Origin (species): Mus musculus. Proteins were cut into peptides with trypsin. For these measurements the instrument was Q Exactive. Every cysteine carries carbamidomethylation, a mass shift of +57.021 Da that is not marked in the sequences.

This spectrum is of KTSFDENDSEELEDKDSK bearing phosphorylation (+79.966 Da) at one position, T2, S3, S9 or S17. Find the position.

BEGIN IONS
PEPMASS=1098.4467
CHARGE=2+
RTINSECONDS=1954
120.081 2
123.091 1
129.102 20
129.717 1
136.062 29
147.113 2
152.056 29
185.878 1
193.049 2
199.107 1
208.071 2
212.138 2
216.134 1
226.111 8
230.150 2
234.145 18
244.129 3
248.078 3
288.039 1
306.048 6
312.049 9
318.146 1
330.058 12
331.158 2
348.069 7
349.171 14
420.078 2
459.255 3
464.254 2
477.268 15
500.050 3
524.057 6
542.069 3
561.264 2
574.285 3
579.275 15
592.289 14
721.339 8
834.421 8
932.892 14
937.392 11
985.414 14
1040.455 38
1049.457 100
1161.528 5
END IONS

Site = S9; peptide = KTSFDENDS[+79.9663]EELEDKDSK. Supporting ion data: b4 at 464.254, b5 at 579.275 and b8 at 937.392. Fit: S9, not S3. On the basis of b4 at 464.254, b5 at 579.275 and b8 at 937.392, the site that fits is S9, not T2. Ion evidence (y2 at 234.145, y3 at 349.171 and y4 at 477.268) fits S9, not S17.

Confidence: firm
Ion assignments:
1049.457  precursor-98^2
129.102  y1-18
234.145  y2
477.268  y4
579.275  b5
349.171  y3
985.414  y17-98^2
592.289  y5
932.892  b16-98^2
937.392  b8
834.421  y7
721.339  y6
1161.528  y10-98
459.255  y4-18
244.129  internal DK
574.285  y5-18
561.264  b5-18
464.254  b4
120.081  imm(F)
230.150  b2
331.158  y3-18
147.113  y1
212.138  b2-18
216.134  y2-18